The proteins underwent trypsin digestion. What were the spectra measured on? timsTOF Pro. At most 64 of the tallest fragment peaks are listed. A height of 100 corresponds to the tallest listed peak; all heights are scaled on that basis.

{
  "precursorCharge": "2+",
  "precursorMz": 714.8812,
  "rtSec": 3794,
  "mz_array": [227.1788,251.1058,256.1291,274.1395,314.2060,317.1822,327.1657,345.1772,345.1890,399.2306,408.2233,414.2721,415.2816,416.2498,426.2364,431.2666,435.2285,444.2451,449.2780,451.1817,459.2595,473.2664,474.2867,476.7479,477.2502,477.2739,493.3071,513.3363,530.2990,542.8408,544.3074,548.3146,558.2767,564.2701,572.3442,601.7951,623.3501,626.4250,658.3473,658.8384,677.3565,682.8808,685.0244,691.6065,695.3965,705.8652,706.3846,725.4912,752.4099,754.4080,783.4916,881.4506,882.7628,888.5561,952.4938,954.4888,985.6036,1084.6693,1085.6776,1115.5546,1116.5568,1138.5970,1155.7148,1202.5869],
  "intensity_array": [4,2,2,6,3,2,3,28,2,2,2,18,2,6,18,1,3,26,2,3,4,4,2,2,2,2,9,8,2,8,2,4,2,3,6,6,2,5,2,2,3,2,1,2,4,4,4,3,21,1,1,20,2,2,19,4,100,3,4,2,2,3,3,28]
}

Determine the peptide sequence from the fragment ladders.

The 2+ precursor ion, m/z 714.8812, has neutral mass 1427.748 Da.

y ions in order from the C-terminus, measured from water plus a proton (19.018):
y(n) 695.3965: +676.3787 = a stretch that the mass alone does not identify
y(n) 752.4099: +57.0134 = G
y(n) 952.4938: +200.0839 = possibly A + E (order not shown)
y(n) 1115.5546: +163.0608 = Y
y(n) 1202.5869: +87.0323 = S
Last y ion to whole peptide (MH+): 226.17 = perhaps L/I + L/I

From a start of one proton (1.007), the b ions read from the N-terminal end:
b2 227.1788: +226.1715 = perhaps L/I + L/I
b3 314.2060: +87.0272 = S
b4 477.2739: +163.0679 = Y
b5 548.3146: +71.0407 = A
b6 677.3565: +129.0419 = perhaps E
b8 881.4506: +204.0941 = possibly F + G (order not shown)
From: last b ion; to: whole peptide (MH+ - H2O); difference: 529.29 = a stretch that the mass alone does not identify

Between the cleavages of b 881.4506 and y 695.3965, by the precursor mass: 147.08 = F

Result: <226.1715>SYA<129.0419>GF<529.29>, incomplete where a mass is shown.

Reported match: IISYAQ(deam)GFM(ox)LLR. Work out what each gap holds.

II weighs 226.168, for the gap of 226.1715.
Q(deam) weighs 129.043, for the gap of 129.0419.
M(ox)LLR weighs 529.305, for the gap of 529.29.
Total: 1427.748 Da calculated, 1427.748 Da from the precursor.

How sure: 0.99
What each peak is: 227.1788 b2, 314.2060 b3, 449.2780 a4, 451.1817 int(SYAQ(deam)), 459.2595 b4-H2O, 476.7479 y8²⁺, 477.2502 y8²⁺ M+1, 477.2739 b4, 530.2990 b5-H2O, 548.3146 b5, 558.2767 y9²⁺, 601.7951 y10²⁺, 658.3473 y11²⁺, 677.3565 b6, 682.8808 prec-CH4SO²⁺, 695.3965 y5, 705.8652 prec-H2O²⁺, 752.4099 y6, 881.4506 b8, 952.4938 y8, 1115.5546 y9, 1116.5568 y9 M+1, 1138.5970 y10-CH4SO, 1202.5869 y10